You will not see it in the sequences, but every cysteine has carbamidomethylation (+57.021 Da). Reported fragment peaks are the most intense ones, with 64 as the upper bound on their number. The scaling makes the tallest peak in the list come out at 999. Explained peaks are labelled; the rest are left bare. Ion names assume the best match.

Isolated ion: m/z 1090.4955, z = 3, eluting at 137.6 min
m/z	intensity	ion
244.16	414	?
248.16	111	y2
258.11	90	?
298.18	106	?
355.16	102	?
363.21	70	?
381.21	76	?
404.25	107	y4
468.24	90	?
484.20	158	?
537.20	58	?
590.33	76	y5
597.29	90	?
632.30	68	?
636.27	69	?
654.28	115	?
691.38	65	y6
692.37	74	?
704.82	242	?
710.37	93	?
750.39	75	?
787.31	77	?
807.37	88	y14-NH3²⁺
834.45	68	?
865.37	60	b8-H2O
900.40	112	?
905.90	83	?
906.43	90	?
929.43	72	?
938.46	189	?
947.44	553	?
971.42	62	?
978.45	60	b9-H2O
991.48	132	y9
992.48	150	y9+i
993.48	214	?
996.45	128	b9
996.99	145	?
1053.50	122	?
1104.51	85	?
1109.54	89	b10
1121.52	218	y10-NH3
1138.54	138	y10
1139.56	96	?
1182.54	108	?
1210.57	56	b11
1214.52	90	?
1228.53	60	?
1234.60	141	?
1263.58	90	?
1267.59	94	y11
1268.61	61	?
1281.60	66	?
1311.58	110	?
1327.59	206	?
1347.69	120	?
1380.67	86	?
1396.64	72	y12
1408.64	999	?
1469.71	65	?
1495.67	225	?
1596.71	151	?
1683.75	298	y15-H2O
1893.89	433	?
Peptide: SGTIFDN[+0.9840]FLITNDEAYAEEFGNETWGVTK
P(correct): 80%
Precursor neutral mass: 3268.465 Da

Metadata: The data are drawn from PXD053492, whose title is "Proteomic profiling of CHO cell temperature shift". Organism: Cricetulus griseus. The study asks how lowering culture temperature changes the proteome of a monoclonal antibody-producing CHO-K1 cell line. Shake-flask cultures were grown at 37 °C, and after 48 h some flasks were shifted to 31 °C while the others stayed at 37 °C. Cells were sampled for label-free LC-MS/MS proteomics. Cells were lysed in RIPA buffer with sonication, then digested with trypsin by semi-automated SP3. Peptides were separated by nano C18 reversed-phase LC with a 150 min gradient and analysed by Orbitrap DDA (top 20 HCD) in positive mode. Digested with trypsin. Mass spectrometer: Orbitrap Eclipse. Fragmentation method: HCD.